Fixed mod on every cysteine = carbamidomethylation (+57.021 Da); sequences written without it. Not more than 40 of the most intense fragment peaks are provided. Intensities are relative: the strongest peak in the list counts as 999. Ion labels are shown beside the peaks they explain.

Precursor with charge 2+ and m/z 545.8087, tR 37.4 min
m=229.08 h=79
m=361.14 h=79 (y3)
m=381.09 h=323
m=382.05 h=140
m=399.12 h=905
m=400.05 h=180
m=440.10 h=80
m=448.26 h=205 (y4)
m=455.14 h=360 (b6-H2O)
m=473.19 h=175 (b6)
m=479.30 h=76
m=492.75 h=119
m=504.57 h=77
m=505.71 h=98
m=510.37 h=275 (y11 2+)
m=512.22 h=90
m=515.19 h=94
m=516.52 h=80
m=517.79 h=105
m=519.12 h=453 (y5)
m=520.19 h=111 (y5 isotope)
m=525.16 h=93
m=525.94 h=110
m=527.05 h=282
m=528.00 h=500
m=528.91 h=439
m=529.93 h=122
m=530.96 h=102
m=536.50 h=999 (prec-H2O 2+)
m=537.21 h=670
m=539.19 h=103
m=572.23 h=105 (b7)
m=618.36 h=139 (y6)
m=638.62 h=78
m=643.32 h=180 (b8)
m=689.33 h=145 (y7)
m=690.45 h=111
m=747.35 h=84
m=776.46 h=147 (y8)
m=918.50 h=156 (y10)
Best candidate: ATAASAVASLTK
How sure: almost certain, 99%
Modifications: none | Mass error: -0.1 ppm | Share of listed intensity explained: 41% | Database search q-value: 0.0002 | Observed mass: 1089.603 Da

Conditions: Protease: trypsin. These are CID spectra. Fragment m/z values are accurate only to about 0.5.